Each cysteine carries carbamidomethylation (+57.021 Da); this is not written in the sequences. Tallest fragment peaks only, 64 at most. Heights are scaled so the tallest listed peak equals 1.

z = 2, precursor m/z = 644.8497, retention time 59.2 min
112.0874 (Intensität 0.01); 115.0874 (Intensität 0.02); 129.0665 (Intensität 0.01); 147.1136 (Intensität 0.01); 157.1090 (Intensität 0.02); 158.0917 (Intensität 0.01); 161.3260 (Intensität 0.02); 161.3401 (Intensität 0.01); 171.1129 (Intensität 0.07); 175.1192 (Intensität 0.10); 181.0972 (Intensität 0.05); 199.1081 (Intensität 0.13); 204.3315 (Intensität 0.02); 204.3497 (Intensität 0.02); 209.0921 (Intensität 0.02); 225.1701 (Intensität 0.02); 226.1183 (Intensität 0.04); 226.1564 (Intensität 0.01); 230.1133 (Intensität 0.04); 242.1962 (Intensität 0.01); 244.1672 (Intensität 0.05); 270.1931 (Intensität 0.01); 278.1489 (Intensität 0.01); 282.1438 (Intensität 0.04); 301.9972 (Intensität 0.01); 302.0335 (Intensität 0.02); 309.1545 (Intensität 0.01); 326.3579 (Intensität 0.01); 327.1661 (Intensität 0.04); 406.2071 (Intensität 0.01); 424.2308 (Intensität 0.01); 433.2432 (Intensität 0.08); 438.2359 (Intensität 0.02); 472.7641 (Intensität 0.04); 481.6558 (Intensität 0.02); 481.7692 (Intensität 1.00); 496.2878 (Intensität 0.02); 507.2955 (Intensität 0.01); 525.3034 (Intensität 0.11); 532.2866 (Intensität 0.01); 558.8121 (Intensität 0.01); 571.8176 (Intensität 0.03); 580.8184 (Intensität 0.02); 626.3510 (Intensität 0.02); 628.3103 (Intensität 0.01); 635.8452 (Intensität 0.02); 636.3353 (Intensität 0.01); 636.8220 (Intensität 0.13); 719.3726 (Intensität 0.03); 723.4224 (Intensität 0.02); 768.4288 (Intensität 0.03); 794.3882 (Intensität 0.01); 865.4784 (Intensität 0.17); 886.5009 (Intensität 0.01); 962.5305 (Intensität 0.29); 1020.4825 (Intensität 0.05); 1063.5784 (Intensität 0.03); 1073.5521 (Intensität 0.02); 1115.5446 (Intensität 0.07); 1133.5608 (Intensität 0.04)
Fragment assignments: {"147.1136": "y1 +K", "244.1672": "y2 +P", "525.3034": "y5 +PPS", "626.3510": "y6 +T", "768.4288": "y8 +AA", "865.4784": "y9 +P", "433.2432": "y9^2+", "962.5305": "y10 +P", "481.7692": "y10^2+", "1063.5784": "y11 +T", "580.8184": "y12^2+ +P", "129.0665": "b2 +GA", "226.1183": "b3 +P", "327.1661": "b4 +T", "226.1564": "y2-H2O", "507.2955": "y5-H2O", "472.7641": "y10-H2O^2+", "571.8176": "y12-H2O^2+", "309.1545": "b4-H2O", "406.2071": "b5-H2O", "635.8452": "prec-H2O^2+", "636.3353": "prec-NH3^2+", "171.1129": "internal PT-CO", "181.0972": "internal PT-H2O", "199.1081": "internal PT", "282.1438": "internal PPS", "438.2359": "internal PPAAT"}
Top candidate: GAPTPPAATPPSPK, 0.99
Modifications: none
Chemical formula: C58H93N15O18
Calculated mass: 1287.6823 Da
Bond coverage: 9 of 13
Observed mass: 1287.685 Da

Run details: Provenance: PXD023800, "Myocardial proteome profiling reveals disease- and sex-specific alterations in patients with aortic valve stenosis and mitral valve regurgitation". Organism(s): Homo sapiens. Recorded for this sample: run type: pooled QC; method: Q Exactive HF-X, label-free data-dependent acquisition, unfractionated. Protease for the digest: trypsin. Note that fragmentation was by HCD.